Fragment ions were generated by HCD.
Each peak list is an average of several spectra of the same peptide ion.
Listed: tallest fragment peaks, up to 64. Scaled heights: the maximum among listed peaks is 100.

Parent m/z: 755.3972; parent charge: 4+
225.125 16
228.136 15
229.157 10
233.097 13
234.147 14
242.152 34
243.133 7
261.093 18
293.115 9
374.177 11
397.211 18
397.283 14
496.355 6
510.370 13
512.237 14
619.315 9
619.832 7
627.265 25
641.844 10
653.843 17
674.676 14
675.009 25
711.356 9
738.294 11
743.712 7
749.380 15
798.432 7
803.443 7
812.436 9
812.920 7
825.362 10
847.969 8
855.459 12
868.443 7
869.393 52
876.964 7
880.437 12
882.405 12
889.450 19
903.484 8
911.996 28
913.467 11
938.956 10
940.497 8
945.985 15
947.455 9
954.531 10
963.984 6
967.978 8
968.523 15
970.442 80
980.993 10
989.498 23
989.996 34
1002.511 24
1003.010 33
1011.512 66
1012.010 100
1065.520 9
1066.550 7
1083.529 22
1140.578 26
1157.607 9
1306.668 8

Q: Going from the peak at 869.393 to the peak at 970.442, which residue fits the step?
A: For a gap of 101.049, the match is threonine (T), with residue mass 101.048.

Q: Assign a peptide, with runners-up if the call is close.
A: GGIYEVLAHAEKLALEAGLLTLEDDYSK
Chance of being right: 0.99

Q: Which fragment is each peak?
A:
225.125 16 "int. LE-18"
228.136 15 "b3"
229.157 10 "unassigned"
233.097 13 "unassigned"
234.147 14 "y2"
242.152 34 "int. AGL"
243.133 7 "int. LE"
261.093 18 "unassigned"
293.115 9 "int. YE"
374.177 11 "unassigned"
397.211 18 "y3"
397.283 14 "unassigned"
496.355 6 "unassigned"
510.370 13 "unassigned"
512.237 14 "y4"
619.315 9 "b6"
619.832 7 "unassigned"
627.265 25 "y5"
641.844 10 "unassigned"
653.843 17 "y12-18^2+"
674.676 14 "unassigned"
675.009 25 "unassigned"
711.356 9 "unassigned"
738.294 11 "y6-18"
743.712 7 "unassigned"
749.380 15 "unassigned"
798.432 7 "unassigned"
803.443 7 "b8"
812.436 9 "unassigned"
812.920 7 "unassigned"
825.362 10 "unassigned"
847.969 8 "b16^2+"
855.459 12 "unassigned"
868.443 7 "unassigned"
869.393 52 "y7"
876.964 7 "unassigned"
880.437 12 "unassigned"
882.405 12 "unassigned"
889.450 19 "unassigned"
903.484 8 "b18-17^2+"
911.996 28 "b18^2+"
913.467 11 "unassigned"
938.956 10 "unassigned"
940.497 8 "b9"
945.985 15 "unassigned"
947.455 9 "unassigned"
954.531 10 "unassigned"
963.984 6 "unassigned"
967.978 8 "unassigned"
968.523 15 "unassigned"
970.442 80 "y8"
980.993 10 "unassigned"
989.498 23 "unassigned"
989.996 34 "unassigned"
1002.511 24 "unassigned"
1003.010 33 "unassigned"
1011.512 66 "unassigned"
1012.010 100 "unassigned"
1065.520 9 "y9-18"
1066.550 7 "unassigned"
1083.529 22 "y9"
1140.578 26 "b11"
1157.607 9 "unassigned"
1306.668 8 "y12-18"